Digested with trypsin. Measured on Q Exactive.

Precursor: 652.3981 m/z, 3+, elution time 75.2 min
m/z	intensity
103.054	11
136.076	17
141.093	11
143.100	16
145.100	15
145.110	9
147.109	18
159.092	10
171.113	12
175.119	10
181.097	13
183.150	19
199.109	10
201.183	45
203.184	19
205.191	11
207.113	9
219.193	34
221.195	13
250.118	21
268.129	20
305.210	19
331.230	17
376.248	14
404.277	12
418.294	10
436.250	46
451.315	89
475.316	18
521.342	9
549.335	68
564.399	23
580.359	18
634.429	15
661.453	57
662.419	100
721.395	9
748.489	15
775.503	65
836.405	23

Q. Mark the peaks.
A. internal-PT-CO (171.113), internal-PT-H2O (181.097), internal-PT (199.109), cleaved tag (305.210), y3 2+ (331.230), b1 (436.250), y1 (451.315), a2 (521.342), b2 (549.335), y2 (564.399), a3 (634.429), y3 (661.453), b3 (662.419), y4 (748.489), b4 (775.503)

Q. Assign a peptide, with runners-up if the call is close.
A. [iTRAQ8plex]-MLLIPTSFSPLK[iTRAQ8plex]
Confidence in the match: 99%
Alternatives: none found

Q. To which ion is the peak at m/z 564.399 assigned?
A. The m/z 564.399 peak is y2, meaning the last 2 residues (LK), charge 1+.

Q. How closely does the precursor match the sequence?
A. Since the calculated m/z is 652.4002, the error works out to -3.2 ppm.

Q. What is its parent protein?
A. Protein NipSnap homolog 3A (NIPSNAP3A, Q9UFN0), residues 236 to 247.

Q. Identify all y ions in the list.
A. y1, y2, y3 and y4.